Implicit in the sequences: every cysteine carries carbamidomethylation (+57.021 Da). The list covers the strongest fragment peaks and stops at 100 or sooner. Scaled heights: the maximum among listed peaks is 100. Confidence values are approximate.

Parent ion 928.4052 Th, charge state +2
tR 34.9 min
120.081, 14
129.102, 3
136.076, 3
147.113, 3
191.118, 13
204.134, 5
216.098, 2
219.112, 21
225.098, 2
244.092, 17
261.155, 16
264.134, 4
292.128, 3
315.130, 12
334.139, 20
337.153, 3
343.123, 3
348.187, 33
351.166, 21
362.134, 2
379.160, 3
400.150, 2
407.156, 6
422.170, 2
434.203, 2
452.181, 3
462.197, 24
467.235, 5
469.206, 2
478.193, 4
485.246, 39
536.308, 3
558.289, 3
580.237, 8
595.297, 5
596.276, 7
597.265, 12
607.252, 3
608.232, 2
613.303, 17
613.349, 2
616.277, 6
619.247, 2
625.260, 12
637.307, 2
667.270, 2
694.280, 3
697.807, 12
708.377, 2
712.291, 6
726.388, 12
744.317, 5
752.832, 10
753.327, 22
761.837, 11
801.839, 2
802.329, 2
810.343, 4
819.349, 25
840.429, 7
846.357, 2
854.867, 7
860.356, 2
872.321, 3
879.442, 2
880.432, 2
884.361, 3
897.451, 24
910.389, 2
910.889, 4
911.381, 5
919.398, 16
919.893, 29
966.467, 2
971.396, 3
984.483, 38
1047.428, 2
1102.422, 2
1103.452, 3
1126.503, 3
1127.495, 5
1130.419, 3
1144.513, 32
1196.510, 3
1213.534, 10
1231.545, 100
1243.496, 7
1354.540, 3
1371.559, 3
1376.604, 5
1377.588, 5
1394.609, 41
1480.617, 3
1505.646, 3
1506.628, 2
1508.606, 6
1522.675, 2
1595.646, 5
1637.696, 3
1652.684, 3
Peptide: FADQYSCSGNLQHSGGK, probability 99%
Modifications: only the fixed ones
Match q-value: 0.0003
Protein: Secreted protein RBT4 (RBT4, Q5AB48)
Residues: 244-260
Taxon: Candida albicans
Measured neutral mass: 1854.796 Da
Residues whose order the peaks leave open: none
Ion assignments: y(12)+ at 1231.55, y(13)+ at 1394.61, y(5)+ at 485.25, y(10)+ at 984.48, y(4)+ at 348.19, y(11)+ at 1144.51, prec-NH3++ at 919.89, y(15)++ at 819.35, b(4)+ at 462.20, y(9)+ at 897.45, y(14)-NH3++ at 753.33, b(2)+ at 219.11, b(3)+ at 334.14, int DQ at 244.09, y(6)+ at 613.30, y(3)+ at 261.16, prec-H2O++ at 919.40, immonium F at 120.08, a(2)+ at 191.12, y(13)++ at 697.81, a(5)+ at 597.27, b(5)+ at 625.26, y(7)+ at 726.39, int ADQ at 315.13, y(14)++ at 761.84, y(14)-H2O++ at 752.83, y(12)-H2O+ at 1213.53, y(8)+ at 840.43, y(6)-NH3+ at 596.28, y(16)++ at 854.87, b(11)+ at 1243.50, b(13)+ at 1508.61, y(12)++ at 616.28, b(6)+ at 712.29, int DQY at 407.16, y(6)-H2O+ at 595.30, y(13)-H2O+ at 1376.60, y(13)-NH3+ at 1377.59, y(5)-H2O+ at 467.24, y(11)-NH3+ at 1127.50, y(2)+ at 204.13, b(14)+ at 1595.65, int QY-CO at 264.13, y(15)-H2O++ at 810.34, int ADQY at 478.19, int QYS at 379.16, b(12)-NH3+ at 1354.54, b(5)-H2O+ at 607.25, a(13)+ at 1480.62, y(14)-NH3+ at 1505.65, b(12)+ at 1371.56, int QY at 292.13, b(7)+ at 872.32, b(10)+ at 1130.42, y(15)+ at 1637.70, y(1)-H2O+ at 129.10, y(1)+ at 147.11, b(6)-H2O+ at 694.28, immonium Y at 136.08, y(11)-H2O+ at 1126.50, b(15)+ at 1652.68, a(4)+ at 434.20, y(7)-H2O+ at 708.38, y(9)-NH3+ at 880.43, int HS at 225.10, y(10)-H2O+ at 966.47, y(14)+ at 1522.68, y(9)-H2O+ at 879.44, a(10)+ at 1102.42, b(5)-NH3+ at 608.23, int DQ-CO at 216.10

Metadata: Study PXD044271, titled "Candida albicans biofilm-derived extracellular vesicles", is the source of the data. The sample was prepared from Candida albicans. Sample conditions: strain: SC5314; material: biofilm-derived extracellular vesicles; medium: RPMI 1640 with HEPES; time: 48 h biofilm growth. The protease here was trypsin. Acquisition instrument: Q Exactive HF.